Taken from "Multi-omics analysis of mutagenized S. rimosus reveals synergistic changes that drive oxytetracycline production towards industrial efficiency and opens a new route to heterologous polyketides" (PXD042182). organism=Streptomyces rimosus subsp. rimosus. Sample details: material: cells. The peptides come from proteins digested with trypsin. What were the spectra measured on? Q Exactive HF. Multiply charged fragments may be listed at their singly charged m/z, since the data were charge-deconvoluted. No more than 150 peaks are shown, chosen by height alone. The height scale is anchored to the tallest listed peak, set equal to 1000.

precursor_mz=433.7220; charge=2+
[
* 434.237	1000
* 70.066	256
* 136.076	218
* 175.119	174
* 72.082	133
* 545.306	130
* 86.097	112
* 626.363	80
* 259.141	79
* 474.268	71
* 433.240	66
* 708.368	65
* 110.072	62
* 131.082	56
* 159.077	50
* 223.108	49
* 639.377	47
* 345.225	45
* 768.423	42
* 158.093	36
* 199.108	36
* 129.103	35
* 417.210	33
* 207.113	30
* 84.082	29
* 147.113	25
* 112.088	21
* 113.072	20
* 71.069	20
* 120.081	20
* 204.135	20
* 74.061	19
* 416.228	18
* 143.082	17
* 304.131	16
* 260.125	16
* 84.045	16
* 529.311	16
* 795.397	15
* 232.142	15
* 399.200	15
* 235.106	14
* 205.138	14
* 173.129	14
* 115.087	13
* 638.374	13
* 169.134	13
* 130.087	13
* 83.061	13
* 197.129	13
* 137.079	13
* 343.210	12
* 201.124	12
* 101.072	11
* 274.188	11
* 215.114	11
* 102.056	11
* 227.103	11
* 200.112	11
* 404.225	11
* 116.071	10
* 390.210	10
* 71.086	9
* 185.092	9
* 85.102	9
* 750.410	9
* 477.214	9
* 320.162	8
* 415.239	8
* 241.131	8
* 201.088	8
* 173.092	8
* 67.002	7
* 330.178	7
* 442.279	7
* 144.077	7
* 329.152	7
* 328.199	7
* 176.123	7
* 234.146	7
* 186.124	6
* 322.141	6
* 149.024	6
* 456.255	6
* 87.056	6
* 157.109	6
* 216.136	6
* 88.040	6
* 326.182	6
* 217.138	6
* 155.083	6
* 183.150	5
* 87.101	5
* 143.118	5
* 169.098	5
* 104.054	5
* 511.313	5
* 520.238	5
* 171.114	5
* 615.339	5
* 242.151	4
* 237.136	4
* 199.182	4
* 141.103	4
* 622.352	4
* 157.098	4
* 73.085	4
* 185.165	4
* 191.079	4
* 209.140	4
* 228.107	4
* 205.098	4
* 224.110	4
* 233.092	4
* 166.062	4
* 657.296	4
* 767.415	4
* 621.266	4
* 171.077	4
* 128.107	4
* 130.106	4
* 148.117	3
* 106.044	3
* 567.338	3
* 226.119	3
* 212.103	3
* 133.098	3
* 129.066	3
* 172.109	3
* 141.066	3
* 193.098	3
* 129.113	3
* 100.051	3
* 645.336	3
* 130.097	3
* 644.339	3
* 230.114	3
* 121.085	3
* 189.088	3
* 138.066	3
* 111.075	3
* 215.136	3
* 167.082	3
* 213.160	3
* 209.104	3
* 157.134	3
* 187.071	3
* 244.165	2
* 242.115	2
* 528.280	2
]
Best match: ASYAELGR, probability 99%
Modified residues: none | Chemical formula: C37H59N11O13 | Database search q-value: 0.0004 | Taxon: Streptomyces rimosus | Observed mass: 865.429 Da | Order not shown by the fragments: none
Interpreted peaks:
immonium E-18: 84.045
immonium L/I: 86.097
immonium L/I M+1: 87.101
immonium E: 102.056
immonium R-17: 112.088
immonium R: 129.113
a2: 131.082
immonium Y: 136.076
immonium Y M+1: 137.079
b2-18: 141.066
y1-18: 157.109
y1-17: 158.093
b2: 159.077
y1: 175.119
y1 M+1: 176.123
y2-17: 215.114
y2: 232.142
b3-18: 304.131
b3: 322.141
y3-17: 328.199
y3: 345.225
y4-18: 456.255
y4: 474.268
y5-17: 528.280
y5: 545.306
y6: 708.368
y7: 795.397